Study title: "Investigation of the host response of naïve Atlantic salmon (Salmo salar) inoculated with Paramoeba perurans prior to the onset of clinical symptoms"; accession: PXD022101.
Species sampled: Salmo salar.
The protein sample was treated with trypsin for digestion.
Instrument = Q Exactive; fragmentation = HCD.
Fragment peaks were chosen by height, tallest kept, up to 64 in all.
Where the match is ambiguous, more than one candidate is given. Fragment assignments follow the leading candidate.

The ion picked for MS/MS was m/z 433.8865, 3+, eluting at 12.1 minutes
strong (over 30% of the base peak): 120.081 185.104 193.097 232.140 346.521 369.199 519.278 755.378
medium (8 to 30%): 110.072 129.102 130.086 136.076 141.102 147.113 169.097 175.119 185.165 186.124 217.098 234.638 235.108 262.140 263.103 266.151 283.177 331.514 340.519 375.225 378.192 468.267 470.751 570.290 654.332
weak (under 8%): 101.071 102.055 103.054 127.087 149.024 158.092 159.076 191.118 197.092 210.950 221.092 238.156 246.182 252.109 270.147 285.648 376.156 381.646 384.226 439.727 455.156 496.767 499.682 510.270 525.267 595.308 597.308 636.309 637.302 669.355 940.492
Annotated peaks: 175.119 = y1 +R, 232.140 = y2 +G, 369.199 = y3 +H, 185.104 = y3²⁺, 468.267 = y4 +V, 234.638 = y4²⁺, 597.308 = y5 +E, 654.332 = y6 +G, 755.378 = y7 +T, 378.192 = y7²⁺, 940.492 = y8 +K(+57.02), 470.751 = y8²⁺, 519.278 = y9²⁺ +P, 346.521 = y9³⁺, 263.103 = b2 +FD, 158.092 = y1-NH3, 637.302 = y6-NH3, 510.270 = y9-H2O²⁺, 235.108 = a2, 159.076 = internal TG, 283.177 = internal PK(+57.02), 384.226 = internal PK(+57.02)T, 570.290 = internal PK(+57.02)TGE, 669.355 = internal PK(+57.02)TGEV, 102.055 = Imm-E, 110.072 = Imm-H, 120.081 = Imm-F
Potential peptides:
#1 FDPK(+57.02)TGEVHGR | fairly confident, 90%
Elemental formula: C56H86N18O18; Calculated monoisotopic mass: 1298.6367 Da; Mass error: +0.7 ppm; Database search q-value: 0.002; Taxon: Salmo salar; Order not shown by the fragments: F1-D2